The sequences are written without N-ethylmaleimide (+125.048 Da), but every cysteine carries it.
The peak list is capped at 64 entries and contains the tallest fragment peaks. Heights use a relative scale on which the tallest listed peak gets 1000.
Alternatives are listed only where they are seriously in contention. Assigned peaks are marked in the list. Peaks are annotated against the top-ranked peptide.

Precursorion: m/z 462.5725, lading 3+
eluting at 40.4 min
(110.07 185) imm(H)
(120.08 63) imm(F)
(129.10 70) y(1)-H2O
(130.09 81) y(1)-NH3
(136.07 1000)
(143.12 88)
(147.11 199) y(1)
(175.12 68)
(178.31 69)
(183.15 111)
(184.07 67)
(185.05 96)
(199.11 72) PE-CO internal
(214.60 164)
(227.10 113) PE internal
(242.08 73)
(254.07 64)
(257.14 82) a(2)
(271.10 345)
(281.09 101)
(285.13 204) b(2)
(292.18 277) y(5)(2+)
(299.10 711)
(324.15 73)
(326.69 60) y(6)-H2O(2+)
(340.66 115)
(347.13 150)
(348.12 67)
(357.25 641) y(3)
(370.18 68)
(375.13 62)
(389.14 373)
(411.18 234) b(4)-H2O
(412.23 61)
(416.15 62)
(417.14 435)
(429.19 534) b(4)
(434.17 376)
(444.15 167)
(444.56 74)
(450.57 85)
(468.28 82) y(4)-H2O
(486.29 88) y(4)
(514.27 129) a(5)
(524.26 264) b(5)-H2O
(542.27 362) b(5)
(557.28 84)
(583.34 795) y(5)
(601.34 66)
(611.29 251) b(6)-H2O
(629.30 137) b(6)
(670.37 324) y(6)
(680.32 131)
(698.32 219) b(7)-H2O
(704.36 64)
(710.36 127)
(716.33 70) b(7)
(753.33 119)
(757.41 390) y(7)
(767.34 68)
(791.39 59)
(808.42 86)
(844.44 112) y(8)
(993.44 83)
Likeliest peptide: HFGSLSSSPEPIK - 99%
Modified residues: none
Mass error: -2.2 ppm
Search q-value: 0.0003
Stretches of unproven order: H1-F2, G3-S4, P11-I12

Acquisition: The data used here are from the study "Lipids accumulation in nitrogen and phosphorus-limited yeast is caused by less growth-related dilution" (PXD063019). The study covers Yarrowia lipolytica and Rhodotorula toruloides. For digestion, trypsin was used. Fragmentation method: HCD.